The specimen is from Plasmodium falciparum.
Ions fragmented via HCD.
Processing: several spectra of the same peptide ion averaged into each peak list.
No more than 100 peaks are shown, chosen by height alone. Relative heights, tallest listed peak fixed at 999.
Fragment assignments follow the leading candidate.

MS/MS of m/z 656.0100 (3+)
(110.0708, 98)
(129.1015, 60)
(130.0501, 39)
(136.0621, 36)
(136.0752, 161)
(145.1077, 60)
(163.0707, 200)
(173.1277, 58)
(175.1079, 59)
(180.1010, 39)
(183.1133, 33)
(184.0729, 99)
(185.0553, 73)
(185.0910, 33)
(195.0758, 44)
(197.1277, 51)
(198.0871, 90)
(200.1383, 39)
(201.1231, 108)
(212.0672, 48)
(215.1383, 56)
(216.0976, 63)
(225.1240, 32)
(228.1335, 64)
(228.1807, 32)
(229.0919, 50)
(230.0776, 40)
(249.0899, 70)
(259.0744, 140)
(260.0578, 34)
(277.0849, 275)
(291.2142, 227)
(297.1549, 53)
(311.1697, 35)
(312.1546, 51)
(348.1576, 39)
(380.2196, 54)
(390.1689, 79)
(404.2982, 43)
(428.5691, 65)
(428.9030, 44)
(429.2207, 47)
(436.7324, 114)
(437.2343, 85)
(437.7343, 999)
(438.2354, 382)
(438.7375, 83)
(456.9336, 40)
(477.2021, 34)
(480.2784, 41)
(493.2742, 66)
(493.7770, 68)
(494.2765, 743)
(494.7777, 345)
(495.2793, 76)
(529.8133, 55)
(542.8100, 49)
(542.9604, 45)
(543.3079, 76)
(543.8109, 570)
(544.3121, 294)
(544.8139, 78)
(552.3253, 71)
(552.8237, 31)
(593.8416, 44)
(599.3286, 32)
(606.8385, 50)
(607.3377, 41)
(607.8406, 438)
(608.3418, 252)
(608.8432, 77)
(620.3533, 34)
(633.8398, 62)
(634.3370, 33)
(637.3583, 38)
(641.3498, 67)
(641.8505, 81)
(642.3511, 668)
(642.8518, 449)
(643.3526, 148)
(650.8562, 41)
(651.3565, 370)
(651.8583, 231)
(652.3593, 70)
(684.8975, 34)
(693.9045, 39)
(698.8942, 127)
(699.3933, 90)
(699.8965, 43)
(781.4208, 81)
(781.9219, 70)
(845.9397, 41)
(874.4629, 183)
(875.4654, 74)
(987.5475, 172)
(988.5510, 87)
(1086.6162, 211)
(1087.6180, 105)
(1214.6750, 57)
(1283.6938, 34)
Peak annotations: 163.0707 = y(2) +SG; 380.2196 = b(4)++; 874.4629 = b(5) +D; 437.7343 = b(5)++; 987.5475 = b(6) +L; 494.2765 = b(6)++; 1086.6162 = b(7) +V; 543.8109 = b(7)++; 1214.6750 = b(8) +Q; 607.8406 = b(8)++; 651.3565 = b(9)++ +S; 781.4208 = b(11)++ +IM[Oxidation]; 845.9397 = b(12)++ +E; 429.2207 = b(5)-NH3++; 599.3286 = b(8)-NH3++; 1283.6938 = b(9)-H2O; 642.3511 = b(9)-H2O++; 698.8942 = b(10)-H2O++; 173.1277 = int(SI-CO); 183.1133 = int(SI-H2O); 198.0871 = int(QS-H2O); 200.1383 = int(VQ-CO); 201.1231 = int(SI); 216.0976 = int(QS); 228.1335 = int(VQ); 229.0919 = int(NN); 230.0776 = int(ND); 249.0899 = int(M[Oxidation]E-CO); 259.0744 = int(M[Oxidation]E-H2O); 277.0849 = int(M[Oxidation]E); 348.1576 = int(SIM[Oxidation]); 390.1689 = int(IM[Oxidation]E); 477.2021 = int(SIM[Oxidation]E); 145.1077 = whole tag; 438.2354 = b(5)++ iso1; 438.7375 = b(5)++ iso2; 494.7777 = b(6)++ iso1; 495.2793 = b(6)++ iso2; 544.3121 = b(7)++ iso1; 544.8139 = b(7)++ iso2; 608.3418 = b(8)++ iso1; 608.8432 = b(8)++ iso2; 642.8518 = b(9)-H2O++ iso1; 643.3526 = b(9)-H2O++ iso2; 651.8583 = b(9)++ iso1; 652.3593 = b(9)++ iso2; 699.3933 = b(10)-H2O++ iso1; 699.8965 = b(10)-H2O++ iso2; 781.9219 = b(11)++ iso1; 875.4654 = b(5) iso1; 988.5510 = b(6) iso1; 1087.6180 = b(7) iso1
Match: [iTRAQ4plex]-K[iTRAQ4plex]NNNDLVQSIM[Oxidation]ELSG [0.99]
PTMs: an iTRAQ 4-plex tag on the N-terminus, an iTRAQ 4-plex tag on K1 and oxidation on M11
Bonds covered: 9 of 14
Residues whose order the peaks leave open: K1-N4, I10-M11, S14-G15